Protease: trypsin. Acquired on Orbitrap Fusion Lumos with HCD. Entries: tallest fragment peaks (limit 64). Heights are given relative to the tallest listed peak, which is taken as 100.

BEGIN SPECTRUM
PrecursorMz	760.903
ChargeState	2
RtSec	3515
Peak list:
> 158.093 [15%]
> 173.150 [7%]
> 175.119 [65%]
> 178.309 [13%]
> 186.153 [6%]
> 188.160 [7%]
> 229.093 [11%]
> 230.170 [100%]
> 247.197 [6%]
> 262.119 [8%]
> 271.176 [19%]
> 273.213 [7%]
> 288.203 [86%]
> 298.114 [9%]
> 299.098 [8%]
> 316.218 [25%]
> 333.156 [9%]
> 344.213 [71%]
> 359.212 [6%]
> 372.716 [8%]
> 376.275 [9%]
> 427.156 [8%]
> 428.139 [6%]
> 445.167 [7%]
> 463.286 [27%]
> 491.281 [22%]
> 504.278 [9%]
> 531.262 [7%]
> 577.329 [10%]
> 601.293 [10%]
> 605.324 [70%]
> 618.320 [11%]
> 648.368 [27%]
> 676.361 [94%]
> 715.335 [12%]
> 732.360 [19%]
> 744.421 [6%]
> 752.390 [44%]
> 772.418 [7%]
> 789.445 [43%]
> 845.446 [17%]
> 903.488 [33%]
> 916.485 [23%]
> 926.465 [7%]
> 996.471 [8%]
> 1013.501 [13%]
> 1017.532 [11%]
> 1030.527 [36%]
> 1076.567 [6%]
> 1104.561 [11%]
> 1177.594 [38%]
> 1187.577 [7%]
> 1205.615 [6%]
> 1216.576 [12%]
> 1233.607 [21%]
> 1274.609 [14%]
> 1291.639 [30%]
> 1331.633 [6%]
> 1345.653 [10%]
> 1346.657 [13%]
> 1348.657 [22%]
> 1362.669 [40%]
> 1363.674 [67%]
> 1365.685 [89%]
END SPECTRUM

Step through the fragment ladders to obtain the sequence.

For precursor m/z 760.903 and charge 2+: neutral mass 1519.791 Da.

The y series is read from the C-terminus and starts from water plus a proton (19.018):
y1 175.119: +156.101 = R
y2 288.203: +113.084 = L/I
y4 504.278: +216.075 = a gap (could be D + T, or E + S, in either order)
y5 618.320: +114.042 = N
y6 732.360: +114.040 = N
y7 845.446: +113.086 = L/I
y8 916.485: +71.039 = A
y9 1030.527: +114.042 = N
y10 1177.594: +147.067 = F
Beyond the last y ion, up to the whole peptide (MH+): 343.20 = N with the terminal +229.16

The b ladder begins at 1.007 (a proton) and is read from the N-terminus:
b1 344.213: +343.206 = N with the terminal +229.16
b2 491.281: +147.068 = F
b3 605.324: +114.043 = N
b4 676.361: +71.037 = A
b5 789.445: +113.084 = L/I
b6 903.488: +114.043 = N
b7 1017.532: +114.044 = N
b8 1104.561: +87.029 = S
b9 1233.607: +129.046 = E
Step from the last b ion to MH+ less water: 269.18 = a gap (could be L/I + R, in either order)

Result: (+229.16)-NFNAINNSEIR, 1519.795 Da (calculated). The mass differences alone cannot distinguish L from I.

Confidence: very high
Peak labels:
158.093 → y1-NH3
175.119 → y1
229.093 → int(NN)
230.170 → intact tag
262.119 → int(FN)
271.176 → y2-NH3
288.203 → y2
316.218 → a1
333.156 → int(FNA)
344.213 → b1
445.167 → int(NNSE)
463.286 → a2
491.281 → b2
504.278 → y4
577.329 → a3
601.293 → y5-NH3
605.324 → b3
618.320 → y5
648.368 → a4
676.361 → b4
715.335 → y6-NH3
732.360 → y6
752.390 → precursor-NH3++
772.418 → b5-NH3
789.445 → b5
845.446 → y7
903.488 → b6
916.485 → y8
1013.501 → y9-NH3
1017.532 → b7
1030.527 → y9
1076.567 → a8
1104.561 → b8
1177.594 → y10
1205.615 → a9
1216.576 → b9-NH3
1233.607 → b9